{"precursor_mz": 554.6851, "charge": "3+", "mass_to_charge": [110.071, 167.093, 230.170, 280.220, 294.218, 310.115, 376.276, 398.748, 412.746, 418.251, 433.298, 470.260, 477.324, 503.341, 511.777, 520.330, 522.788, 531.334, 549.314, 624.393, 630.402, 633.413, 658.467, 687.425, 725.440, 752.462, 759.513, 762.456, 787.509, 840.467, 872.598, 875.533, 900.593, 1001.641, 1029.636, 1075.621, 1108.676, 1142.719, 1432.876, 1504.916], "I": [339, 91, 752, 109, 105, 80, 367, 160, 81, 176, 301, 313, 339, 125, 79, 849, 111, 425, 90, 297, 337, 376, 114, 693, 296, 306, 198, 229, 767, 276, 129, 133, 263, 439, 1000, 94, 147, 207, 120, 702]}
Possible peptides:
* [TMT6plex]-K[TMT6plex]AELEISGK[TMT6plex], probability 99%
Mods: a TMT 6/10/11-plex tag on the N-terminus, a TMT 6/10/11-plex tag on K1 and a TMT 6/10/11-plex tag on K9
Error: +0.2 ppm
Organism: Canis lupus
Measured neutral mass: 1661.033 Da
Annotation: {"230.170": "cleaved tag", "294.218": "b_1^2", "376.276": "y_1", "433.298": "y_2", "520.330": "y_3", "633.413": "y_4", "658.467": "b_2", "759.513": "a_3", "762.456": "y_5", "787.509": "b_3", "872.598": "a_4", "875.533": "y_6", "900.593": "b_4", "1001.641": "a_5", "1029.636": "b_5", "1075.621": "y_8", "1142.719": "b_6"}

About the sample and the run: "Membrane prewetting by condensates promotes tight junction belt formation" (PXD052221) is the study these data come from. Sample source (organism): Canis lupus familiaris. The protein sample was treated with trypsin for digestion. Instrument = Orbitrap Fusion Lumos.